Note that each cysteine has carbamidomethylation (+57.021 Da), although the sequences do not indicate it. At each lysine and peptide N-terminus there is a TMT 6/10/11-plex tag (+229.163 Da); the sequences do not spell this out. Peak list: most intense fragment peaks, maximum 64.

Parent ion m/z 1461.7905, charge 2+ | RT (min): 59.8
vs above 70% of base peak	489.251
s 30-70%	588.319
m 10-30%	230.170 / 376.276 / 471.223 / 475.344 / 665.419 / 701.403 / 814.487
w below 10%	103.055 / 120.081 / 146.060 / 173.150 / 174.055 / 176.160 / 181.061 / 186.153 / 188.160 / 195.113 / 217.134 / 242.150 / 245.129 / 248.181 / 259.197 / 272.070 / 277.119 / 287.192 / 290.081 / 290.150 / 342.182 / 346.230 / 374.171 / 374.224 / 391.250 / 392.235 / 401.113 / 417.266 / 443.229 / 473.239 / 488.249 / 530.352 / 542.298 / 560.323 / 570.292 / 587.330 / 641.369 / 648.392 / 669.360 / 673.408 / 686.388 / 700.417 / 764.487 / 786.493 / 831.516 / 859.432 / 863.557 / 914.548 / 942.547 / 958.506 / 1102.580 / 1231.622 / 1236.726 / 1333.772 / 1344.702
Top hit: GSDVILQCEISGTPPFEVVW[Trp->Kynurenin]VK
Certainty: fairly confident, 90%
Next best: nothing close
Modifications: oxidation to kynurenine on W20; Formula: C127[13C]8H214N28[15N]2O39S; Theoretical neutral mass: 2921.5614 Da; Precursor error: +1.7 ppm; Intensity explained: 88%; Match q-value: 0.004; Protein match: Titin (Ttn, A2ASS6); Residues: 7360-7381; Taxon: Mus musculus
Peak identities:
376.276: y1 +K
475.344: y2 +V
665.419: y3 +W[Trp->Kynurenin]
764.487: y4 +V
863.557: y5 +V
1236.726: y8 +PFE
1333.772: y9 +P
287.192: b1 +G
374.224: b2 +S
489.251: b3 +D
588.319: b4 +V
701.403: b5 +I
814.487: b6 +L
942.547: b7 +Q
1102.580: b8 +C
1231.622: b9 +E
1344.702: b10 +I
648.392: y3-NH3
259.197: a1
346.230: a2
560.323: a4
673.408: a5
786.493: a6
914.548: a7
195.113: int(PP)
217.134: int(PF-CO)
242.150: int(LQ)
245.129: int(PF)
272.070: int(CE-H2O)
277.119: int(FE)
290.081: int(CE)
290.150: int(VW[Trp->Kynurenin])
342.182: int(PPF)
374.171: int(PFE)
443.229: int(TPPF)
471.223: int(PPFE)
473.239: int(PFEV)
570.292: int(PPFEV)
669.360: int(PPFEVV)
120.081: imm(F)
230.170: cleaved tag

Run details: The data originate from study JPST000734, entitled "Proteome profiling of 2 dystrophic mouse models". Taxonomy: Mus musculus. Sample details: strain: C57BL/6 background; material: tibialis anterior muscle; health: mixed: healthy and Duchenne muscular dystrophy models; time: 16 weeks of age; multiplexed genotypes: wild type, mdx, mdx52 (3 mice each); fraction: IEF fraction 26. Digestion protease: trypsin. Data were collected with HCD fragmentation on Q Exactive.